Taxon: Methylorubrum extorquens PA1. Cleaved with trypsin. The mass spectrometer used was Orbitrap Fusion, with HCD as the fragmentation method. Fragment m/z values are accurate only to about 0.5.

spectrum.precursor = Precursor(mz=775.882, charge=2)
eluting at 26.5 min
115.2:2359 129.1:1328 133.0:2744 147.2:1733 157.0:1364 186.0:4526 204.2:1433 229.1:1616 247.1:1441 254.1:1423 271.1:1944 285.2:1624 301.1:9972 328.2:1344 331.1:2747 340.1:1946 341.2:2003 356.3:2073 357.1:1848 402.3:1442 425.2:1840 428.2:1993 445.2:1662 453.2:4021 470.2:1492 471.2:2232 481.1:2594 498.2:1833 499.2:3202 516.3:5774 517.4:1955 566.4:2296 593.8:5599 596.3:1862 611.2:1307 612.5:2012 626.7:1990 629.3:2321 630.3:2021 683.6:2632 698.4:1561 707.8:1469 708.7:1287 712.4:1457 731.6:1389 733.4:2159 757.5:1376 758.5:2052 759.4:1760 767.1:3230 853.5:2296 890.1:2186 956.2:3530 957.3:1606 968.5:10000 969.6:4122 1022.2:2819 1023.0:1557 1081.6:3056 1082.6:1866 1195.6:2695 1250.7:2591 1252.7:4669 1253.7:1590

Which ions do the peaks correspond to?
147.2 → y1 +K
204.2 → y2 +G
301.1 → y3 +P
596.3 → y6 +TGH
853.5 → y8 +EQ
968.5 → y9 +D
1081.6 → y10 +I
1195.6 → y11 +N
1252.7 → y12 +G
683.6 → y13++ +L
115.2 → b2 +GG
186.0 → b3 +A
356.3 → b5 +LG
470.2 → b6 +N
698.4 → b8 +ID
1250.7 → b13
129.1 → y1-H2O
566.4 → b7-NH3
271.1 → a4
328.2 → a5
767.1 → precursor-H2O++
969.6 → y9 isotope
1082.6 → y10 isotope
1253.7 → y12 isotope

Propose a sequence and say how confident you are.
GGALGNIDEQTGHPGK - very high, 99%

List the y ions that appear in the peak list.
y1, y2, y3, y6, y8, y9, y10, y11, y12 and y13.

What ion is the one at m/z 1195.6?
The peak at m/z 1195.6 belongs to y11, i.e. the last 11 residues (NIDEQTGHPGK), charge 1+.